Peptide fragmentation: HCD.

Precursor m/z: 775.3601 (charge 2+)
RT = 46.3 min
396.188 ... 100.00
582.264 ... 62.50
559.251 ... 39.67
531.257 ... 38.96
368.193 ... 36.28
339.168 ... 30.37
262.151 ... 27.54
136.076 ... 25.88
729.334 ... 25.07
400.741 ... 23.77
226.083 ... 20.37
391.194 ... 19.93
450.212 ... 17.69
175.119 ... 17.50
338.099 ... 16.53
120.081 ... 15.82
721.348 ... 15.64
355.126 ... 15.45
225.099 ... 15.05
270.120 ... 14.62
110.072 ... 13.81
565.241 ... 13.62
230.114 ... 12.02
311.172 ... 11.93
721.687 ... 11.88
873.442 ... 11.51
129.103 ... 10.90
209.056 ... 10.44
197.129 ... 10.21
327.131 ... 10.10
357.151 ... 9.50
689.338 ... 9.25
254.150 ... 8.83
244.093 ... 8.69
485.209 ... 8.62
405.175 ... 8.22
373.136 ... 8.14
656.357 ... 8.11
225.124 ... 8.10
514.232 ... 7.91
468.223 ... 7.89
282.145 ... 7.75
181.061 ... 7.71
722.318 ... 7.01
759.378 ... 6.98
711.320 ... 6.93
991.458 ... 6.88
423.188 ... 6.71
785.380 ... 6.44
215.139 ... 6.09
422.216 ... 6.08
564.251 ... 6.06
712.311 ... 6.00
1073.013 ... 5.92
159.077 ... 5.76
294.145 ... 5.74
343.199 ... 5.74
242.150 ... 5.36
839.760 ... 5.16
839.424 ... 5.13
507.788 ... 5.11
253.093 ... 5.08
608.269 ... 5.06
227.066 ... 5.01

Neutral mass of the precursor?
In daltons, 1548.706, from (m/z − 1.00728) × 2.

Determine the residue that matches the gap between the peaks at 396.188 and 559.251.
Spacing 163.063 -> tyrosine (Y), residue mass 163.063.

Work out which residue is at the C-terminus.
Asparagine, i.e. N.

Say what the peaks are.
imm(H) (110.072), imm(F) (120.081), imm(Y) (136.076), int(AS) (159.077), a(2) (197.129), int(SH) (225.099), b(2) (225.124), y(2)-NH3 (253.093), a(3) (254.150), y(2) (270.120), b(3) (282.145), a(4) (311.172), b(4) (339.168), y(3) (357.151), a(5) (368.193), b(5) (396.188), int(PGASH) (450.212), y(5) (485.209), a(6) (531.257), b(6) (559.251), y(6)-H2O (564.251), y(6)-NH3 (565.241), y(6) (582.264), y(7)-H2O (711.320), y(7)-NH3 (712.311), b(7) (722.318), y(7) (729.334), y(9) (991.458)

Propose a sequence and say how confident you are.
1. [Gln->pyro-Glu]-QLGGGYYVFPGASHN - 99%

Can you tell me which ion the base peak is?
m/z 396.188, ion b(5), the first 5 residues (QLGGG), charge 1+.